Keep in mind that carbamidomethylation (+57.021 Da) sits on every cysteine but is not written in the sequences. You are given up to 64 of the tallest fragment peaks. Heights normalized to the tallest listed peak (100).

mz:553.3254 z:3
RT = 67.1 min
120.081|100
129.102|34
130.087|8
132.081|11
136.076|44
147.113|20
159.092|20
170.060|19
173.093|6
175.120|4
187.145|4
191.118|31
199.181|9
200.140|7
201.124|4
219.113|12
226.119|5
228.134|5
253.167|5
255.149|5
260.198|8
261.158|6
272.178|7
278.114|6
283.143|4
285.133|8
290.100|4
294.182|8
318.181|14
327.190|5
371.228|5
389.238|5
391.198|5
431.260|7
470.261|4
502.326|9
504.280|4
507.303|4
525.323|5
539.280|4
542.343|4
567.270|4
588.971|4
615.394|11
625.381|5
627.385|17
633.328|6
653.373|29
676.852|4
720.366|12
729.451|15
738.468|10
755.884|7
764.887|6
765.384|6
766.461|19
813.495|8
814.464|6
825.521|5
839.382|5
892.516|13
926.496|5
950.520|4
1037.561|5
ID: LRPASQLYNIIEIK
Match confidence: almost certain, 99%
Mods: none
Molecular formula: C76H128N20O21
Calculated mass: 1656.9563 Da
Explained intensity: 40%
Bonds covered: 7 of 13
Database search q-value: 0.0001
Precursor neutral mass: 1656.954 Da
Order not shown by the fragments: L1-Q6, N9-I10
What each peak is:
147.113: y1 +K
260.198: y2 +I
389.238: y3 +E
502.326: y4 +I
729.451: y6 +NI
892.516: y7 +Y
653.373: b6
327.190: b6++
766.461: b7 +L
129.102: y1-H2O
130.087: y1-NH3
371.228: y3-H2O
253.167: b2-NH3
175.120: b3-H2O++
507.303: b5-H2O
318.181: b6-H2O++
625.381: a6
738.468: a7
391.198: int(LYN)
470.261: int(NIIE)
504.280: int(LYNI)
136.076: Y immonium
Probably mixed in: FASSDLSHWPVLGNK (3+, m/z 553.28): b2 219.113, y2 261.158, y4 431.260, y6 627.385, y8 950.520, y9 1037.561

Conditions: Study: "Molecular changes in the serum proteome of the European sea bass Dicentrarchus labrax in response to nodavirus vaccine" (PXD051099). The sample originates from Dicentrarchus labrax. Experimental condition: material: blood serum. Protease used: trypsin. These spectra were measured on Orbitrap Exploris 480.